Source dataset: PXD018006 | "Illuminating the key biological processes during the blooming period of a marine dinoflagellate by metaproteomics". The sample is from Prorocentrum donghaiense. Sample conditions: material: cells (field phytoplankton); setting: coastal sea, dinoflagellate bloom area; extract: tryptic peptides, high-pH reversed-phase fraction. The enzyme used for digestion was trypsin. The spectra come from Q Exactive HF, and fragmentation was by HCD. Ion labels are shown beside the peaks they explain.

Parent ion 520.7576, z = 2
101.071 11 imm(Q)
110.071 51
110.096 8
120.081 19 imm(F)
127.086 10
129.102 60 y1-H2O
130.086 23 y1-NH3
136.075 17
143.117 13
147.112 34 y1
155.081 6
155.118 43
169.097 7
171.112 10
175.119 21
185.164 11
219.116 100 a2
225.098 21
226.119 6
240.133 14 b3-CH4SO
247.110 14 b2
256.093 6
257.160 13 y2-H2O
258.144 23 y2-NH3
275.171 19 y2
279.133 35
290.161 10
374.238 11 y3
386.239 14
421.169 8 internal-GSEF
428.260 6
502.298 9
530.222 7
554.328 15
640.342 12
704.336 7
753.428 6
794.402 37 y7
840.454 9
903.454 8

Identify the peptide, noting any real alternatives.
M(+15.99)VGSEFVQK - very high

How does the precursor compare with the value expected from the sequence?
Computed m/z 520.7577, giving -0.2 ppm error.

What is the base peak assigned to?
The signal at m/z 219.116 corresponds to a2, namely the first 2 residues (MV), charge 1+, minus CO.